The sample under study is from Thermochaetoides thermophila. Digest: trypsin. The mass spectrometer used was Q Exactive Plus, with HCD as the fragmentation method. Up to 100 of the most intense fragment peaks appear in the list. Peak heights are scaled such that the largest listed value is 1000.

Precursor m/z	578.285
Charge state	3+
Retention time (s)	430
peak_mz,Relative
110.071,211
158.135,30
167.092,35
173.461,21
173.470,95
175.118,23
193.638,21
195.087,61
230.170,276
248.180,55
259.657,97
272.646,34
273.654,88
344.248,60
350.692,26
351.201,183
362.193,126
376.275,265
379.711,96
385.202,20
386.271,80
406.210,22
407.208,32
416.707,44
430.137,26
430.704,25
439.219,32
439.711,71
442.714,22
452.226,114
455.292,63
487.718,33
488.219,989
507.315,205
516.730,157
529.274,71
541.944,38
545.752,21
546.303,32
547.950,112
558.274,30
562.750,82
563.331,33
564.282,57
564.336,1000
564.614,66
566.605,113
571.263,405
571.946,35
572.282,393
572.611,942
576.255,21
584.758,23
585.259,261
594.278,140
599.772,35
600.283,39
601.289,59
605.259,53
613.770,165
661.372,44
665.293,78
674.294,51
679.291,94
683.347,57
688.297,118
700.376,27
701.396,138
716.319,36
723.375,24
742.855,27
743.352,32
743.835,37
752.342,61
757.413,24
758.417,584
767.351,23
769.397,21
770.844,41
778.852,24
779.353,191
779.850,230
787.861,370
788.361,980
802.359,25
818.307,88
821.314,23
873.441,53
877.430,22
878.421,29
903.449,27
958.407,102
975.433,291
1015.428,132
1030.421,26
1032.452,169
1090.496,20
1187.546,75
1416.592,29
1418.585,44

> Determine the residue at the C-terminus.
Lysine, i.e. K.

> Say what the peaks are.
immonium H 110.071; internal GH-CO 167.092; b(1)++ 193.638; internal GH 195.087; intact tag 230.170; b(2)++ 273.654; b(4)++ 350.692; y(4)++ 351.201; y(1)+ 376.275; y(5)++ 379.711; b(1)+ 386.271; internal PGC(cam)D 430.137; b(5)++ 430.704; b(6)++ 488.219; y(2)+ 507.315; b(7)++ 516.730; b(2)-NH3+ 529.274; y(8)++ 545.752; b(2)+ 546.303; y(3)+ 564.336; parent-H2O+++ 572.282; parent-NH3+++ 572.611; b(8)-H2O++ 576.255; b(8)++ 585.259; y(9)++ 594.278; b(9)-NH3++ 605.259; b(9)++ 613.770; y(10)-H2O++ 665.293; y(10)++ 674.294; b(10)++ 679.291; b(4)-NH3+ 683.347; b(4)+ 700.376; y(4)+ 701.396; y(5)+ 758.417; y(6)+ 873.441; b(6)-NH3+ 958.407; b(6)+ 975.433; b(7)-NH3+ 1015.428; b(7)+ 1032.452; y(8)+ 1090.496; y(9)+ 1187.546

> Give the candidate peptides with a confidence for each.
- (tmt)-RC(cam)PGC(cam)DGHGMK(tmt): very high, 99%

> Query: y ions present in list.
y1, y2, y3, y4, y5, y6, y8, y9 and y10.

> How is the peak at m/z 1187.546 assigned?
For m/z 1187.546, the assignment is y(9)+: the last 9 residues (PGCDGHGMK), charge 1+.

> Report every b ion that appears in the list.
b1, b2, b4, b5, b6, b7, b8, b9 and b10.

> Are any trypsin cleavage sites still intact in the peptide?
Missed after R1; count 1.